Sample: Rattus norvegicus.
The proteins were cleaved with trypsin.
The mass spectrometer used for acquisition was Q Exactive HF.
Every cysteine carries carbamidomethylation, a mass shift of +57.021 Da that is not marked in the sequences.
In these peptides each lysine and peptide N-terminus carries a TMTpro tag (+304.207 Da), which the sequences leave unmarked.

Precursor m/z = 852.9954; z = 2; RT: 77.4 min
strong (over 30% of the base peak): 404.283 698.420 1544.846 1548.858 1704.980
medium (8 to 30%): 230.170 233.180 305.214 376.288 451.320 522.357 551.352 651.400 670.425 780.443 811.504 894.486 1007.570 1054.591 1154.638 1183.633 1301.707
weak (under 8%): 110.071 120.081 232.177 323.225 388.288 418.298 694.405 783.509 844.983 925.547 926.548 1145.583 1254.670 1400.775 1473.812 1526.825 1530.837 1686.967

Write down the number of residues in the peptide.
A total of 9 residues.

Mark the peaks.
y1 +K at 451.320; y2 +A at 522.357; y3 +E at 651.400; y4 +E at 780.443; y5 +N at 894.486; y6 +I at 1007.570; y7 +F at 1154.638; y8 +F at 1301.707; b1 +V at 404.283; b2 +F at 551.352; b3 +F at 698.420; b4 +I at 811.504; b5 +N at 925.547; b6 +E at 1054.591; b7 +E at 1183.633; b8 +A at 1254.670; a1 at 376.288; a3 at 670.425; a4 at 783.509; prec at 1704.980; F immonium at 120.081; tag ion at 305.214

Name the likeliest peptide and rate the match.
{"VFFINEEAK": "99%"}

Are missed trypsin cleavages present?
Missed sites: 0.

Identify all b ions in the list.
b1, b2, b3, b4, b5, b6, b7 and b8.

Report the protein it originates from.
Pleckstrin homology domain containing A5 (Plekha5, E9PTG5), residues 27 to 35.